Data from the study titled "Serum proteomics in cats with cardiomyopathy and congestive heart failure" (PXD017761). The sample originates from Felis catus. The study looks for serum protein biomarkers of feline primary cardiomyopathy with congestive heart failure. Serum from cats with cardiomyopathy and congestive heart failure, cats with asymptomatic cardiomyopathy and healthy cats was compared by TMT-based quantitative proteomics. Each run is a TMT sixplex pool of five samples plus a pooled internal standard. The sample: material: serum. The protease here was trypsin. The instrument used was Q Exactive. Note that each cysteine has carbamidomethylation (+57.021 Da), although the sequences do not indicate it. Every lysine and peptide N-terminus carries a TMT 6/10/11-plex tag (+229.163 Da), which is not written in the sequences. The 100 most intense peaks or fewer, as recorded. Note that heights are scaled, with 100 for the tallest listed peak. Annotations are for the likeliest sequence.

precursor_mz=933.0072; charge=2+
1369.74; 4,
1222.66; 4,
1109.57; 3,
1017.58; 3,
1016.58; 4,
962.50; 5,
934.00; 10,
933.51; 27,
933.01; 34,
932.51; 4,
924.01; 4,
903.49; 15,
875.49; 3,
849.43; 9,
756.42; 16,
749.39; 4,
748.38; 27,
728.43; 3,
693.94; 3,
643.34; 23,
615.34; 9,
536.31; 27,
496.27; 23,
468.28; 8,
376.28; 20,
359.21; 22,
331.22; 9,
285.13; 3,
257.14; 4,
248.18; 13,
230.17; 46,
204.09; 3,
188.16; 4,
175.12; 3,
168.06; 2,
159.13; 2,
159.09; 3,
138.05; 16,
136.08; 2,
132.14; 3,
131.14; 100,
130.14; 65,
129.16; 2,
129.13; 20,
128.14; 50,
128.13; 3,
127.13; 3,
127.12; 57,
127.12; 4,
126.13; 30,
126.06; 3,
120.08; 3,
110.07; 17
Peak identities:
y1	376.28
y2	536.31
y4	748.38
y5	849.43
y6	962.50
y7	1109.57
y8	1222.66
y9	1369.74
b1	359.21
b2	496.27
b3	643.34
b4	756.42
b5	903.49
b6	1016.58
a1	331.22
a2	468.28
a3	615.34
a4	728.43
p-H2O++	924.01
p++	933.01
internal HF-CO	257.14
internal HF	285.13
imm H	110.07
imm F	120.08
tag ion	230.17
reporter	126.13
reporter	127.12
reporter	127.13
reporter	128.13
reporter	128.14
reporter	129.13
reporter	130.14
reporter	131.14
reporter 13C	132.14
y4 13C	749.39
p++ 13C	933.51
p++ 13C2	934.00
b6 13C	1017.58
Proposed sequence: EHFLFLTPDCK (99%)
Mods: only the fixed ones
Precursor mass error: +2.1 ppm
Share of listed intensity explained: 92%
Protein's organism: Felis catus
Measured neutral mass: 1864.000 Da